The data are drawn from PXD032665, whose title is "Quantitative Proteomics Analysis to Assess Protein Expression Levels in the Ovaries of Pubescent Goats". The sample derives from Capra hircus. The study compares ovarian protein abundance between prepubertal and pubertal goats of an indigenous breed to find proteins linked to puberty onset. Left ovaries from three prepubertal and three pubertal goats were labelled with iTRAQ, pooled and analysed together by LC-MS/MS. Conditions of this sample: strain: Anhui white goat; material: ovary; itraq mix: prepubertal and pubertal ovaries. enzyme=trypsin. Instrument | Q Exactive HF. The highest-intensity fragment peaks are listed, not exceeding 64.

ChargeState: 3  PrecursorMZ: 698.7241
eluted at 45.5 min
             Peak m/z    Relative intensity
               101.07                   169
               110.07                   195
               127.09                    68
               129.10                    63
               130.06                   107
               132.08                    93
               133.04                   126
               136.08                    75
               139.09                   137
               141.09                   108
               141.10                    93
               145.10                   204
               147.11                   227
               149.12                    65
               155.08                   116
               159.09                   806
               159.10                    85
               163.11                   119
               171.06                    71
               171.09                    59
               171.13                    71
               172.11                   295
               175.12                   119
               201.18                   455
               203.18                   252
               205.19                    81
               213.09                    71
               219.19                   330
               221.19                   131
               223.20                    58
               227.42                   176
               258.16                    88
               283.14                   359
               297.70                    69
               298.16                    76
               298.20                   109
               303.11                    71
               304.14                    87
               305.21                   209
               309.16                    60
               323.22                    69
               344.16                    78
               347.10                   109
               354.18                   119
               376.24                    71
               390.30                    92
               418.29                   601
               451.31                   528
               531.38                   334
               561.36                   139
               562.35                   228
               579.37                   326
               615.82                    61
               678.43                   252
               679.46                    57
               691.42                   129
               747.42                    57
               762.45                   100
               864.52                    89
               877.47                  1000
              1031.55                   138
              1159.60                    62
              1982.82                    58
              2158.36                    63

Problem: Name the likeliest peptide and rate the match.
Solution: [iTRAQ8plex]-LIC[Carbamidomethyl]ADPGQAWVQK[iTRAQ8plex], 99%

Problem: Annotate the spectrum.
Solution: 101.07 = immonium Q; 127.09 = internal PG-CO; 133.04 = immonium C(cam); 155.08 = internal PG; 159.09 = immonium W; 213.09 = internal DP; 283.14 = internal PGQ; 305.21 = whole tag; 347.10 = internal C[Carbamidomethyl]AD; 354.18 = internal PGQA; 390.30 = a1+; 418.29 = b1+; 451.31 = y1+; 531.38 = b2+; 561.36 = y2-H2O+; 562.35 = y2-NH3+; 579.37 = y2+; 678.43 = y3+; 691.42 = b3+; 762.45 = b4+; 864.52 = y4+; 877.47 = b5+; 1031.55 = b7+; 1159.60 = b8+